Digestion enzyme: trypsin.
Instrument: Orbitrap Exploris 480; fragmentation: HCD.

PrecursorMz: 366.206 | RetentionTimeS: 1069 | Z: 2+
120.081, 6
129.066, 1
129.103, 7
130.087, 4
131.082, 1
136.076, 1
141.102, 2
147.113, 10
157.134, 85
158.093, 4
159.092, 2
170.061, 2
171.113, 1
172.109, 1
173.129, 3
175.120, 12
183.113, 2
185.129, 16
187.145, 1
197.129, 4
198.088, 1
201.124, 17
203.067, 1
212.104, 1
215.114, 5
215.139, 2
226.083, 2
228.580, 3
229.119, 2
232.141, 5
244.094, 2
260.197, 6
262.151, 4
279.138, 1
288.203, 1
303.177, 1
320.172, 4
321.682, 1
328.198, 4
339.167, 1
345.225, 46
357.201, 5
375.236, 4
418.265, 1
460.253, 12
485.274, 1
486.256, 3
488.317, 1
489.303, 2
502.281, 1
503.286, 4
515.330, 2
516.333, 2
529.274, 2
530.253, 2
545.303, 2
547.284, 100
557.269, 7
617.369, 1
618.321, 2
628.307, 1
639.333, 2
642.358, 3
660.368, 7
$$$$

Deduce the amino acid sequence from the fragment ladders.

Precursor at m/z 366.206 and 2+, hence neutral mass 730.397 Da.

y series, C-terminal end first, starting from the mass of water plus a proton (19.018):
y1 175.120: +156.102 = R
y2 232.141: +57.021 = G
y3 345.225: +113.084 = L/I
y4 460.253: +115.028 = D
y5 547.284: +87.031 = S
y6 660.368: +113.084 = L/I
Spacing between the final y ion and MH+: 71.04 = A

The peptide that matches is ALSDLGR, with a calculated mass of 730.397 Da. The ladders do not distinguish L from I.

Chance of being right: 0.99
Peak labels: 157.134 is a2; 158.093 is y1-NH3; 171.113 is internal LG; 173.129 is internal LS-CO; 175.120 is y1; 183.113 is internal LS-H2O; 185.129 is b2; 201.124 is internal LS; 203.067 is internal SD; 215.114 is y2-NH3; 229.119 is internal DL; 232.141 is y2; 321.682 is y6-H2O++; 328.198 is y3-NH3; 345.225 is y3; 357.201 is parent-H2O++; 460.253 is y4; 529.274 is y5-H2O; 530.253 is y5-NH3; 547.284 is y5; 642.358 is y6-H2O; 660.368 is y6